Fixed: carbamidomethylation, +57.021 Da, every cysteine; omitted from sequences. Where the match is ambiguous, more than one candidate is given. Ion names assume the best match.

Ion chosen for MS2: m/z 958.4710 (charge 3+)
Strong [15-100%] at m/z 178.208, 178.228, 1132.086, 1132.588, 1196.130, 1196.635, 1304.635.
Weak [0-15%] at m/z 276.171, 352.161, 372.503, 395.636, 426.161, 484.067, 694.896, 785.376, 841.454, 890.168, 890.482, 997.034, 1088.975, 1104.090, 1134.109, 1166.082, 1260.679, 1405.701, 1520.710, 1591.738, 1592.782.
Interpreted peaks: 276.171 (y2); 1304.635 (y11); 1405.701 (y12); 1520.710 (y13); 1591.738 (y14); 1166.082 (y21^2); 426.161 (b4-H2O)
Ranking:
- EDAQVAAEILEIADTPSGDK[+114.0429]TSLETR, probability 60%
- anything else, probability 40%
Precursor neutral mass: 2872.391 Da

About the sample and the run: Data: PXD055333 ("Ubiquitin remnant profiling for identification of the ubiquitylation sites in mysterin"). This one is from Homo sapiens. Recorded for this sample: strain: HEK293T; material: cells; genotype: mysterin RING finger mutant (H4014N) overexpression; extract: K-ε-GG ubiquitin remnant peptide enrichment. The enzyme used for digestion was trypsin. Fragment spectra were generated by HCD and measured on Orbitrap Fusion Lumos.